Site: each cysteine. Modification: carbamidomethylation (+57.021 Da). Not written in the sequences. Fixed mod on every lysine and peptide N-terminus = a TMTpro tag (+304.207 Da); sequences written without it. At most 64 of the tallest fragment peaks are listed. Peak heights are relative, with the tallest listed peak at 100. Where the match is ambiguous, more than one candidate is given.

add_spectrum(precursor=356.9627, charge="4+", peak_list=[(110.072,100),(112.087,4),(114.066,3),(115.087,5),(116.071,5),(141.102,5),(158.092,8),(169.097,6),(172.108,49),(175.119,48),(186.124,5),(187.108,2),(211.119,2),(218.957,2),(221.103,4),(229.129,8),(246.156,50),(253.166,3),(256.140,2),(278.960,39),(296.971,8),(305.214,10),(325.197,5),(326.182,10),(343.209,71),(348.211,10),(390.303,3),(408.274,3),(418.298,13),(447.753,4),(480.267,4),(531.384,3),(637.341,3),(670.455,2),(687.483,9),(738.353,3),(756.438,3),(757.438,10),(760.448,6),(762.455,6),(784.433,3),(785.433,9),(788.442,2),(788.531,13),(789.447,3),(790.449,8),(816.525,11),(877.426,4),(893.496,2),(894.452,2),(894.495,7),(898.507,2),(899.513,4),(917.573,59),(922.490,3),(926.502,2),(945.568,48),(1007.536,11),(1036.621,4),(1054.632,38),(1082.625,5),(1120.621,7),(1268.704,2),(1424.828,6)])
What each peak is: y1 175.119, y2 246.156, y3 343.209, y3(2+) 172.108, y4 480.267, y6 738.353, y7 894.452, y8 1007.536, b1 418.298, b2 531.384, b3 687.483, b4 816.525, b5 945.568, b6 1082.625, y1-NH3 158.092, y2-NH3 229.129, y3-H2O 325.197, y3-NH3 326.182, y7-NH3 877.426, b3-NH3 670.455, a1 390.303, a4 788.531, a5 917.573, a6 1054.632, precursor 1424.828, int(PA-CO) 141.102, int(PA) 169.097, imm. H 110.072, imm. R-NH3 112.087, tag ion 305.214
Best candidate: LLREEHPAR (near certain, 99%)
Modifications: only the fixed ones
Calculated monoisotopic mass: 1423.8220 Da
Intensity explained: 77%
Backbone bonds with an ion: 8 of 8
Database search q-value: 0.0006
Species: Python bivittatus
Residues whose order the peaks leave open: none

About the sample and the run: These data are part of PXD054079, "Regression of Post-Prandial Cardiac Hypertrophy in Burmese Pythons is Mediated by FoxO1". Source organism: Python bivittatus. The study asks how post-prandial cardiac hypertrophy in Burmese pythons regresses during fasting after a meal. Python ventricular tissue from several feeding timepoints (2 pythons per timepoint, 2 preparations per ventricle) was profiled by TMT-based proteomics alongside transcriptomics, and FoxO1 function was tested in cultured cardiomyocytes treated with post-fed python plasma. Recorded for this sample: material: heart ventricle tissue; mixed: pooled feeding timepoints (TMT multiplex). Proteolysis: trypsin. What were the spectra measured on? Q Exactive HF-X. Note that fragments of known charge are reported as if singly charged.